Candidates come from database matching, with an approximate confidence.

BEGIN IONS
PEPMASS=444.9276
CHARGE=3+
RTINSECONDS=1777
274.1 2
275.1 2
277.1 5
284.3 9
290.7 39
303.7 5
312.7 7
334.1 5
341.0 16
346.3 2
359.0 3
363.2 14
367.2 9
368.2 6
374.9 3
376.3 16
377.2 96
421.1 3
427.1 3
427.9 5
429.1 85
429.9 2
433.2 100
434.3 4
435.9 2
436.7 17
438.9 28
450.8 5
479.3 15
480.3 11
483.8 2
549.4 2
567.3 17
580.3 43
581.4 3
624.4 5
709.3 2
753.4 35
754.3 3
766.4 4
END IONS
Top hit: [TMT6plex]-HLSGEFGK[TMT6plex]
Probability correct: 99%
Competing matches: none
Monoisotopic mass: 1331.7603 Da
Mass error: +0.5 ppm
Explained intensity: 71%
Bond coverage: 6 of 7
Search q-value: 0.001
From protein: Uracil-DNA glycosylase (UNG, P13051)
Protein's organism: Homo sapiens
Interpreted peaks: 433.2 = y2 | 377.2 = b5^2 | 580.3 = y3 | 290.7 = y3^2 | 753.4 = b5 | 438.9 = p-18^3 | 567.3 = b3 | 376.3 = y1 | 479.3 = b7^2 | 284.3 = b3^2 | 367.2 = b1 | 312.7 = b4^2 | 450.8 = b6^2 | 624.4 = b4 | 303.7 = b4-18^2 | 434.3 = y2 M+1 | 766.4 = y5 | 754.3 = b5 M+1 | 581.4 = y3 M+1 | 483.8 = y7^2 | 549.4 = b3-18 | 709.3 = y4

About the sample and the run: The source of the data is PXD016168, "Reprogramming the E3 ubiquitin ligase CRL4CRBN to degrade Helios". The sample was taken from Homo sapiens. Proteins were cut into peptides with trypsin. Instrument: Orbitrap Fusion Lumos; fragmentation: CID. Fragment tolerance: 0.5 m/z.